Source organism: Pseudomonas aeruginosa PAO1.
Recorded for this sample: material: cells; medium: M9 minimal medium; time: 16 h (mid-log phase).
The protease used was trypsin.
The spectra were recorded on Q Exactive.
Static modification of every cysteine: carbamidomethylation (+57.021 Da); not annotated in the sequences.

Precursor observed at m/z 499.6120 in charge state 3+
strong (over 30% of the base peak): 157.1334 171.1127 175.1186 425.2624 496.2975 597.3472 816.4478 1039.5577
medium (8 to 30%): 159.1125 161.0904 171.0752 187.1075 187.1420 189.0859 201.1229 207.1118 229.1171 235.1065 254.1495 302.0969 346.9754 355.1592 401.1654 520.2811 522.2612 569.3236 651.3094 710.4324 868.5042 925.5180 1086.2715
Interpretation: GLTSVNGGTLTALHR
Conf.: firm
Monoisotopic mass: 1495.8107 Da
Error: +2.3 ppm
Bond coverage: 9 of 14
From protein: Uncharacterized protein (PA1913, Q9I2J1)
Ion assignments:
159.11 → internal SV-CO
161.09 → internal TS-CO
171.08 → internal TS-H2O
171.11 → b2
175.12 → y1
187.11 → internal SV
189.09 → internal TS
254.15 → b3-H2O
425.26 → y3
496.30 → y4
520.28 → y10 2+
597.35 → y5
710.43 → y6
868.50 → y8
925.52 → y9
1039.56 → y10